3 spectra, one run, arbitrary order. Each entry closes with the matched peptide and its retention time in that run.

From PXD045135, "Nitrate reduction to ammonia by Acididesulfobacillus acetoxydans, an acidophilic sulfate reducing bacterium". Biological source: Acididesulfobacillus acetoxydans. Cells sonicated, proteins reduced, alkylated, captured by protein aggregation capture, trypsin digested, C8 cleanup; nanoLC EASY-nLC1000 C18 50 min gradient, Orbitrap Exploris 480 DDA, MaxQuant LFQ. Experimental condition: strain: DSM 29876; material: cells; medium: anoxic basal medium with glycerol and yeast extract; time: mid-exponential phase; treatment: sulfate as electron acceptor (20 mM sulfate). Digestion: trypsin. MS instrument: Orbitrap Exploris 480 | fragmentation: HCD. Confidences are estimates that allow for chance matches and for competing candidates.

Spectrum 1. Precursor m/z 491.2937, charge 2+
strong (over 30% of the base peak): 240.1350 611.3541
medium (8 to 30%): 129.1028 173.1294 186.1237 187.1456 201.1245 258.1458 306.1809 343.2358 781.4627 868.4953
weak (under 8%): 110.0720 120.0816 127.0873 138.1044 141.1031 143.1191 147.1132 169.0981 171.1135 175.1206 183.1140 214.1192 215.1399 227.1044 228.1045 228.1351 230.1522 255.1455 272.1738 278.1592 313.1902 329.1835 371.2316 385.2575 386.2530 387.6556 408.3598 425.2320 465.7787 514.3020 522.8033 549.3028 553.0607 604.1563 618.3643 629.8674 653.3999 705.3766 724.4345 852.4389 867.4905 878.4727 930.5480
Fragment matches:
* 175.1206 = y(1) +R
* 272.1738 = y(2) +P
* 385.2575 = y(3) +L
* 514.3020 = y(4) +E
* 611.3541 = y(5) +P
* 306.1809 = y(5)²⁺
* 724.4345 = y(6) +L
* 781.4627 = y(7) +G
* 868.4953 = y(8) +S
* 201.1245 = b(2) +LS
* 258.1458 = b(3) +G
* 371.2316 = b(4) +L
* 255.1455 = y(2)-NH3
* 183.1140 = b(2)-H2O
* 240.1350 = b(3)-H2O
* 173.1294 = a(2)
* 230.1522 = a(3)
* 343.2358 = a(4)
* 143.1191 = int GL-CO
* 171.1135 = int GL
* 227.1044 = int PE
Call: LSGLPELPR [almost certain]
RT: 25.0 min

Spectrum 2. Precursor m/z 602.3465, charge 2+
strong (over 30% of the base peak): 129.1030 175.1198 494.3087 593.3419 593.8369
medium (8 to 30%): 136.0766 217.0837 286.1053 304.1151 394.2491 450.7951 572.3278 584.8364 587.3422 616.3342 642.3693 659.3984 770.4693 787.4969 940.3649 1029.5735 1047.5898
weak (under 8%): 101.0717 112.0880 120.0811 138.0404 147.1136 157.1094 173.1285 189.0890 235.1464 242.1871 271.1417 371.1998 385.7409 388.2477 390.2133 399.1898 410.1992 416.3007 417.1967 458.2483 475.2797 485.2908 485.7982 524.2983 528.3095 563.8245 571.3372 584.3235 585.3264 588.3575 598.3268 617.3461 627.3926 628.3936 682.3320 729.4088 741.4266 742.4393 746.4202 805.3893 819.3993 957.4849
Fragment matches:
* 175.1198 = y(1) +R
* 388.2477 = y(3) +GR
* 475.2797 = y(4) +S
* 588.3575 = y(5) +L
* 659.3984 = y(6) +A
* 787.4969 = y(7) +K
* 394.2491 = y(7)²⁺
* 450.7951 = y(8)²⁺ +I
* 494.3087 = y(9)²⁺ +S
* 217.0837 = b(2) +SE
* 304.1151 = b(3) +S
* 417.1967 = b(4) +I
* 616.3342 = b(6) +KA
* 729.4088 = b(7) +L
* 1029.5735 = b(10) +SGR
* 157.1094 = y(1)-H2O
* 458.2483 = y(4)-NH3
* 571.3372 = y(5)-NH3
* 642.3693 = y(6)-NH3
* 770.4693 = y(7)-NH3
* 385.7409 = y(7)-NH3²⁺
* 485.7982 = y(9)-NH3²⁺
* 286.1053 = b(3)-H2O
* 399.1898 = b(4)-H2O
* 598.3268 = b(6)-H2O
* 189.0890 = a(2)
* 593.3419 = p-H2O²⁺
* 593.8369 = p-NH3²⁺
* 242.1871 = int IK
* 112.0880 = immonium R-NH3
Call: SESIKALSGRR [almost certain]
RT: 7.5 min

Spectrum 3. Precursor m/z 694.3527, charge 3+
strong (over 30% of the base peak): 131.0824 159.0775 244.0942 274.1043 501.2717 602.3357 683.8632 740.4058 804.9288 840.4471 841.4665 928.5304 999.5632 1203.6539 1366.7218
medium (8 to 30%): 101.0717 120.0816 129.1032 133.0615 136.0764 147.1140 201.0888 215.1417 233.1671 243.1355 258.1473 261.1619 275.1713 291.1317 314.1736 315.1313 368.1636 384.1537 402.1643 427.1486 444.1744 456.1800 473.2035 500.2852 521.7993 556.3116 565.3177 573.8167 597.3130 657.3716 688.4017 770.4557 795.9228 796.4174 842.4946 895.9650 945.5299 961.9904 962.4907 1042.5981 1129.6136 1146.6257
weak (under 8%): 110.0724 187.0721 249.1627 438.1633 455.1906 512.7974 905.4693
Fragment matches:
* 147.1140 = y(1) +K
* 275.1713 = y(2) +Q
* 501.2717 = y(4) +PE
* 657.3716 = y(5) +R
* 770.4557 = y(6) +L
* 928.5304 = y(8) +SA
* 999.5632 = y(9) +A
* 500.2852 = y(9)²⁺
* 1146.6257 = y(10) +F
* 573.8167 = y(10)²⁺
* 1203.6539 = y(11) +G
* 602.3357 = y(11)²⁺
* 1366.7218 = y(12) +Y
* 683.8632 = y(12)²⁺
* 740.4058 = y(13)²⁺ +I
* 804.9288 = y(14)²⁺ +E
* 840.4471 = y(15)²⁺ +A
* 961.9904 = y(17)²⁺ +DQ
* 159.0775 = b(2) +SA
* 274.1043 = b(3) +D
* 402.1643 = b(4) +Q
* 473.2035 = b(5) +A
* 129.1032 = y(1)-H2O
* 258.1473 = y(2)-NH3
* 1129.6136 = y(10)-NH3
* 795.9228 = y(14)-H2O²⁺
* 796.4174 = y(14)-NH3²⁺
* 895.9650 = y(16)-NH3²⁺
* 384.1537 = b(4)-H2O
* 455.1906 = b(5)-H2O
* 456.1800 = b(5)-NH3
* 131.0824 = a(2)
* 187.0721 = int AD
* 201.0888 = int AE
* 215.1417 = int EI-CO
* 243.1355 = int EI
* 244.0942 = int DQ
* 314.1736 = int AEI
* 315.1313 = int ADQ
* 368.1636 = int YGF
* 444.1744 = int DQAE
* 101.0717 = immonium Q
* 120.0816 = immonium F
* 136.0764 = immonium Y
* 962.4907 = y(17)²⁺ iso1
Call: SADQAEIYGFASALRPEQK [almost certain]
RT: 29.1 min